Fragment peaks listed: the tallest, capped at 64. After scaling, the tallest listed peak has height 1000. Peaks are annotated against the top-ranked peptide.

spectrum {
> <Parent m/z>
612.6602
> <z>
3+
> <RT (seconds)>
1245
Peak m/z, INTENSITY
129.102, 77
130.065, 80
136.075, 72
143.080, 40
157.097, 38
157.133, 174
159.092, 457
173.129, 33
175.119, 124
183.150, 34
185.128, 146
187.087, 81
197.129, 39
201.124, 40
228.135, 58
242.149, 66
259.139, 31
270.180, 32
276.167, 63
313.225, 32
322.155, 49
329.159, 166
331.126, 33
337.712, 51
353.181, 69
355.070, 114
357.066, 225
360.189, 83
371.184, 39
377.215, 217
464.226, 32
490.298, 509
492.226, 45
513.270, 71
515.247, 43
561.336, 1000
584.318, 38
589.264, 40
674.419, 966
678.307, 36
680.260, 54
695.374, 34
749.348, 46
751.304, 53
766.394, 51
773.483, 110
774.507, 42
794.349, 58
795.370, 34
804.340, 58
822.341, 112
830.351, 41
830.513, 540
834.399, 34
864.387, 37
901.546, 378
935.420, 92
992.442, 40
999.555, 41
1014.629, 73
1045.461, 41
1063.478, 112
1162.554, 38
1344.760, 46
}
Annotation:
175.119,y1
276.167,y2
377.215,y3
490.298,y4
561.336,y5
674.419,y6
337.712,y6^2+
773.483,y7
830.513,y8
901.546,y9
1014.629,y10
1344.760,y14
143.080,b2
329.159,b3
492.226,b4
751.304,b7
822.341,b8
935.420,b9
1063.478,b11
1162.554,b12
259.139,y2-NH3
360.189,y3-NH3
804.340,b8-H2O
1045.461,b11-H2O
464.226,a4
794.349,a8
129.102,internal GV-CO
157.097,internal GV
157.133,internal AL-CO
185.128,internal AL
228.135,internal AGV
242.149,internal LAG
270.180,internal GVI
331.126,internal GSDA
136.075,imm. Y
159.092,imm. W
Shortlist:
* AAWYGSDALAGVIAITTR (confidence 0.99)
Modifications: none; Molecular formula: C83H130N22O25; Theoretical neutral mass: 1834.9577 Da; Precursor mass error: +0.6 ppm; Cleavages seen: 14 of 17; Residues whose order the peaks leave open: G5-D7

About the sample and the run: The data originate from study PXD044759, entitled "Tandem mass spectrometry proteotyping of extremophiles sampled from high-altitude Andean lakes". Recorded for this sample: organism: unclassified Chromatiaceae bacterium; strain: isolate SS13; material: cells. The peptides result from digestion with trypsin. Analysis was carried out on Q Exactive HF.